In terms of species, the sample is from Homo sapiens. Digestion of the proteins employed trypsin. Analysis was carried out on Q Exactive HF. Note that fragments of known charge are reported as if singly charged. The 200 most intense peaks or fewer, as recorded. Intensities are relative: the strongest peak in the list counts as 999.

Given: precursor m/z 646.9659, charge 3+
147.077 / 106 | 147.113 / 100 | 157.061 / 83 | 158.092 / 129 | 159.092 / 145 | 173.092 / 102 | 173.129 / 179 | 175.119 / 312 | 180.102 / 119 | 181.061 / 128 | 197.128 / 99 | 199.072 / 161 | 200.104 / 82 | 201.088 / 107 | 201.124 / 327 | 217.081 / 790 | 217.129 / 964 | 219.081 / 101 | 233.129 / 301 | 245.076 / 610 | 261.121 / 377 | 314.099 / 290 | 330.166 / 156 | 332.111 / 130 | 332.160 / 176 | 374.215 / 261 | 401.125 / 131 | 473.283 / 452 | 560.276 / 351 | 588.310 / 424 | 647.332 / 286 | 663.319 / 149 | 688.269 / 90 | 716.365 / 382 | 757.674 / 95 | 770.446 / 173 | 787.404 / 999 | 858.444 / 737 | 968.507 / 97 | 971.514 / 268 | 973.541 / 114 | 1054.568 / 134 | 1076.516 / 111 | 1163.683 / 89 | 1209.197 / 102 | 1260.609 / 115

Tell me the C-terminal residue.
It is arginine (R).

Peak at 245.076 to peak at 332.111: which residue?
The gap is 87.035, which matches serine (S), residue mass 87.032.

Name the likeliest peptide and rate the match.
* DESSPYAAM(+15.99)LAAQDVAQR	0.99

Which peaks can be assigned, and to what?
158.092 y1-NH3, 175.119 y1, 200.104 internal AQ, 217.081 a2, 219.081 internal AM(+15.99), 233.129 internal PY-CO, 245.076 b2, 261.121 internal PY, 314.099 b3-H2O, 332.111 b3, 332.160 internal PYA, 374.215 y3, 401.125 b4-H2O, 473.283 y4, 588.310 y5, 663.319 internal PYAAM(+15.99)L, 716.365 y6, 787.404 y7, 858.444 y8, 971.514 y9, 1054.568 y10-CH4SO

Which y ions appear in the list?
y1, y3, y4, y5, y6, y7, y8 and y9.

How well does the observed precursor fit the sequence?
The calculated m/z is 646.9669, so the error is -1.6 ppm.